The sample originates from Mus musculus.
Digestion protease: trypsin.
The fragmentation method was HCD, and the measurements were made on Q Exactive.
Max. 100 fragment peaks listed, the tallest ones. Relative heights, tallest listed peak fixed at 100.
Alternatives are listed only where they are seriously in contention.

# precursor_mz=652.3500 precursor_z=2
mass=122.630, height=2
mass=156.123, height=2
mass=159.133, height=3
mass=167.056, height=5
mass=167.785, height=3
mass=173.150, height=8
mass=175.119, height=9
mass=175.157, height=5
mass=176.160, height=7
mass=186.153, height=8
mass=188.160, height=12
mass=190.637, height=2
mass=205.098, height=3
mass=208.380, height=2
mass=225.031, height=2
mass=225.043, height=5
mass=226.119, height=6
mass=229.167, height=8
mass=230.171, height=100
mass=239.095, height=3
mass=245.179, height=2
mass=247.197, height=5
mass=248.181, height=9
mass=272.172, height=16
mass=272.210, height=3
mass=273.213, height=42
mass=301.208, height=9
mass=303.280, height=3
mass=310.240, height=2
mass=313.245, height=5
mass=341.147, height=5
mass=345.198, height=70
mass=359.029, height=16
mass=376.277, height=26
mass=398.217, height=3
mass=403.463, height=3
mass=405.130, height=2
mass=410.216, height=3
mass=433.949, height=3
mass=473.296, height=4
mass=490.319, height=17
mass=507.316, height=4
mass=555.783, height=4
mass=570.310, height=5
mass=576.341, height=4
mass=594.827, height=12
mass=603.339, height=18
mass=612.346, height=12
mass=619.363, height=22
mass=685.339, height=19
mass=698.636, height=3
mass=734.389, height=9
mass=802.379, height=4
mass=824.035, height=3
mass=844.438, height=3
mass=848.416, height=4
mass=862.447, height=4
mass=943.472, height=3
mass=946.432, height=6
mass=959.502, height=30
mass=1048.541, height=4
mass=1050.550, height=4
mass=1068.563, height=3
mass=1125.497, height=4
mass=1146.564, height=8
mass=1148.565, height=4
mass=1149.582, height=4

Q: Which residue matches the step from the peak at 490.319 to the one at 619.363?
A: Taking the difference yields 129.044, in agreement with glutamate (E), residue mass 129.043.

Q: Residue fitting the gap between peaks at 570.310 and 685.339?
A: gap=115.029; residue=aspartate (D); residue mass=115.027

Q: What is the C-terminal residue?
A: K, lysine.

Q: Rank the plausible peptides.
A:
  [TMT6plex]-DPQDENK[TMT6plex]: 0.99

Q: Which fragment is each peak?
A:
tag ion	230.171
b1	345.198
y6	959.502
y1	376.277
y3	619.363
b4	685.339
y2	490.319
y4	734.389
b3	570.310
PQD internal	341.147
y5	862.447
y2-NH3	473.296
y5-H2O	844.438

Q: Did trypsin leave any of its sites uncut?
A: The peptide contains none.